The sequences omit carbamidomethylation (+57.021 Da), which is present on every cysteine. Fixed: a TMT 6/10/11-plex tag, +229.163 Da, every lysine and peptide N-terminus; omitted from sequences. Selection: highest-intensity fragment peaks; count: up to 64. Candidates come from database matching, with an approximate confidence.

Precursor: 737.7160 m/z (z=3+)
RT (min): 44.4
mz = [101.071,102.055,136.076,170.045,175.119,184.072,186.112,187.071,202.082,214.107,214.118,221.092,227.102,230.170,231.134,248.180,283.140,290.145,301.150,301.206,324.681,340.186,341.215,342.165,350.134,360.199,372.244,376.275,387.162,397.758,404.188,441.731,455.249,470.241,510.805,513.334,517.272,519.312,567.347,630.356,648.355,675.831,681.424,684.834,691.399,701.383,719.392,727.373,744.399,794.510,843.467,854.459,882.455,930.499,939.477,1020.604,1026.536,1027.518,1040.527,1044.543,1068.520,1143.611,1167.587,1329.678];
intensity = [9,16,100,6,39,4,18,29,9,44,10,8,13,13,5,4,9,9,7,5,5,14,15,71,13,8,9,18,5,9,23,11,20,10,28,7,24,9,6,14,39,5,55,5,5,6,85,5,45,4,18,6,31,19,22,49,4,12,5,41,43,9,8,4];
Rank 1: AAFEAYGEVNSVNLINDR
Probability correct: 0.99
Formula: C94[13C]4H152N25[15N]O32 | Theoretical neutral mass: 2210.1171 Da | Bonds covered: 17 of 17 | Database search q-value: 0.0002 | Taxon: Oceanidesulfovibrio marinus | Observed mass: 2210.126 Da | Stretches of unproven order: none
Marked peaks: imm. Y 136.076; b(5)+ 719.392; y(6)+ 744.399; b(8)+ 1068.520; y(9)+ 1044.543; b(4)+ 648.355; y(1)+ 175.119; b(6)+ 882.455; internal GE 187.071; y(4)+ 517.272; y(3)+ 404.188; b(7)+ 939.477; y(8)+ 930.499; y(7)+ 843.467; imm. E 102.055; internal NLI 341.215; y(5)+ 630.356; intact tag 230.170; internal YGE 350.134; y(9)-NH3+ 1027.518; internal VN 214.118; b(3)+ 519.312; internal VNS-H2O 283.140; b(2)+ 372.244; y(10)+ 1143.611; internal NS 202.082; y(2)+ 290.145; internal YG 221.092; b(9)+ 1167.587; internal VNS 301.150; b(5)-H2O+ 701.383; a(6)+ 854.459; y(6)-NH3+ 727.373; b(1)+ 301.206; y(3)-NH3+ 387.162; a(5)+ 691.399; a(8)+ 1040.527; y(9)-H2O+ 1026.536; y(12)+ 1329.678; internal NS-H2O 184.072

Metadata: Taxon: Oceanidesulfovibrio marinus. Conditions of this sample: run type: fraction series; strain: CS1; material: cells. The digestion used trypsin. Fragmentation by HCD; spectra measured on Q Exactive Plus.